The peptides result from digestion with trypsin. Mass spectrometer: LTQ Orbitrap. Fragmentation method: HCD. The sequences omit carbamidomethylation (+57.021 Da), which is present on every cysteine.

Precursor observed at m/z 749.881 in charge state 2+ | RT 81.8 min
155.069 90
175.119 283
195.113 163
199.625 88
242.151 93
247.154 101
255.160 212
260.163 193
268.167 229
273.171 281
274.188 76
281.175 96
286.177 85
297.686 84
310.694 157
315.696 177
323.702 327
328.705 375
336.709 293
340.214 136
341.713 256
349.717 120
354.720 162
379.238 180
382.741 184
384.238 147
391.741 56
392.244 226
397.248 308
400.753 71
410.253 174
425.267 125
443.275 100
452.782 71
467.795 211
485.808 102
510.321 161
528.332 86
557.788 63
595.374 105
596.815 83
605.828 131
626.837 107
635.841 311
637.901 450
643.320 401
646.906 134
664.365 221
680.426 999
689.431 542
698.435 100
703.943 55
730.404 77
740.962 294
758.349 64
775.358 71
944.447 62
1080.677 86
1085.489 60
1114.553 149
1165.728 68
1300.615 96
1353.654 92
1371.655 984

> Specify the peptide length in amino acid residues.
Length: 14 residues.

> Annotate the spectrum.
- y1, 175.119
- y5, 643.320
- y6, 758.349
- y8, 944.447
- y10, 1114.553
- y12, 1300.615
- y13-H2O, 1353.654
- y13, 1371.655

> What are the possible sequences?
[Dimethyl]-VAGEGLSVDYAFSR [probable, 90%]

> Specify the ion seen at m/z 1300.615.
The peak at m/z 1300.615 comes from y12, that is, the last 12 residues (GEGLSVDYAFSR), charge 1+.